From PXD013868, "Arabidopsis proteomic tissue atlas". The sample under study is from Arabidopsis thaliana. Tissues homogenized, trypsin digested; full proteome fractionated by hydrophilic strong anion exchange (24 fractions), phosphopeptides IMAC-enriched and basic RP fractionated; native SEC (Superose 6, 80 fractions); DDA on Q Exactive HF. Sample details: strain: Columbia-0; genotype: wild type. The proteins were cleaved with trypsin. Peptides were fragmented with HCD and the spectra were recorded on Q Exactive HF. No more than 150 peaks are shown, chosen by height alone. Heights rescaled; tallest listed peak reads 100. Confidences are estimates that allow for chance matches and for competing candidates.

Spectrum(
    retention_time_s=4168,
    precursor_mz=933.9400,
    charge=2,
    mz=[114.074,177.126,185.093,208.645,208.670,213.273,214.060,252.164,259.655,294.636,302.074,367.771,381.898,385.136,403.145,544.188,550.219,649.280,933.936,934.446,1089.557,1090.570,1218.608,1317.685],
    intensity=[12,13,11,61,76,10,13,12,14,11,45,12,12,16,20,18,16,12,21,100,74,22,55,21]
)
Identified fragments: 1089.557 y9, 1218.608 y10 +E, 1317.685 y11 +V, 403.145 b4, 550.219 b5 +F, 649.280 b6 +V, 385.136 b4-18, 1090.570 y9 iso1
Peptide call: TGDEFVEPSDLEC(cam)LKK 90%
Mods: carbamidomethylation on C13 | Molecular formula: C80H127N19O30S | Monoisotopic mass: 1865.8717 Da | Intensity explained: 35% | Bonds covered: 4 of 15 | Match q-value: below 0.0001 | Precursor neutral mass: 1865.865 Da | Stretches of unproven order: T1-E4, P8-K16